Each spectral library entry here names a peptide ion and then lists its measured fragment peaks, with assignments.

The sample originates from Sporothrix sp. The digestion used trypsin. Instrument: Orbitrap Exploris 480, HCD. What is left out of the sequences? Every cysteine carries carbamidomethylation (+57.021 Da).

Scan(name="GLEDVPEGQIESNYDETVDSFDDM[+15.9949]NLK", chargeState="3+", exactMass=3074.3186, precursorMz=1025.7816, mz_array=np.array([120.081, 129.102, 136.076, 143.118, 147.113, 171.113, 173.129, 245.077, 272.125, 300.156, 301.152, 374.241, 401.166, 412.182, 415.183, 469.232, 486.256, 514.252, 521.277, 525.267, 636.300, 654.298, 682.396, 751.330, 898.396, 921.433, 926.500, 985.431, 1018.447, 1036.457, 1038.499, 1100.457, 1133.475, 1135.524, 1199.524, 1236.571, 1262.509, 1300.577, 1345.555, 1544.630]), intensity_array=np.array([143, 153, 320, 467, 206, 402, 166, 294, 127, 189, 136, 138, 129, 377, 708, 191, 548, 616, 163, 224, 232, 260, 282, 334, 250, 234, 200, 504, 201, 477, 139, 1000, 263, 156, 312, 134, 157, 204, 241, 129]), ann=["imm. F", "y1-H2O", "imm. Y", "a2", "y1", "b2", "", "int ED", "", "b3", "", "y3", "", "int PEGQ", "b4", "", "a5", "b5", "y4", "int PEGQI", "y5", "", "", "y6", "y7", "y8-CH4SO", "", "y8", "", "y9-CH4SO", "", "y9", "", "y10-CH4SO", "y10", "b12-H2O", "", "y11", "", "y13"])
P(correct): 0.99

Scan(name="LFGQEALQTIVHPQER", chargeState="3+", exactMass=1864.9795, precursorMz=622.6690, mz_array=np.array([120.081, 129.102, 136.075, 147.113, 173.128, 174.055, 175.119, 186.087, 200.103, 201.123, 207.113, 229.155, 233.165, 261.160, 330.182, 348.193, 420.208, 489.279, 507.240, 529.272, 567.289, 602.363, 620.324, 666.333, 730.384, 749.432, 765.398, 783.388, 801.426, 836.464, 878.484, 896.471, 933.500, 937.504, 976.505, 979.536, 994.537, 1043.546, 1107.599, 1130.566]), intensity_array=np.array([1000, 114, 156, 82, 135, 172, 170, 66, 75, 166, 68, 70, 390, 143, 158, 67, 79, 394, 161, 201, 73, 248, 164, 167, 72, 188, 161, 385, 92, 208, 80, 167, 81, 69, 78, 113, 109, 120, 100, 137]), ann=["imm. F", "", "", "", "", "", "y1", "", "", "", "", "", "a2", "b2", "", "", "", "", "", "y4", "", "", "", "y5", "", "", "y6", "", "", "", "y7", "", "parent++", "", "", "y8", "", "", "y9", ""])
P(correct): 0.99

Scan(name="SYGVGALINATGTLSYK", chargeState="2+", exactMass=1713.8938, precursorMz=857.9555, mz_array=np.array([120.081, 129.102, 136.076, 147.113, 157.097, 183.149, 214.119, 223.108, 228.134, 242.150, 251.103, 285.156, 301.114, 308.124, 310.175, 372.190, 379.199, 397.208, 429.175, 430.240, 446.204, 510.293, 517.245, 532.287, 628.309, 630.325, 668.363, 689.358, 769.410, 791.371, 804.387, 840.446, 954.490, 960.474, 1047.508, 1067.574, 1180.659, 1251.696, 1308.717, 1464.805]), intensity_array=np.array([150, 464, 339, 180, 109, 97, 114, 764, 100, 147, 489, 119, 227, 1000, 105, 140, 232, 247, 137, 115, 140, 138, 250, 103, 125, 141, 277, 164, 337, 135, 261, 330, 864, 146, 215, 743, 458, 186, 743, 122]), ann=["", "y1-H2O", "imm. Y", "y1", "int GV", "", "int GVG", "a2", "int IN", "int GAL", "b2", "int GVGA", "", "b3", "y2", "", "y3-H2O", "y3", "", "", "b5-H2O", "y4", "b6-H2O", "", "", "b7-H2O", "y6", "", "y7", "", "", "y8", "y9", "", "", "y10", "y11", "y12", "y13", "y15"])
P(correct): 0.99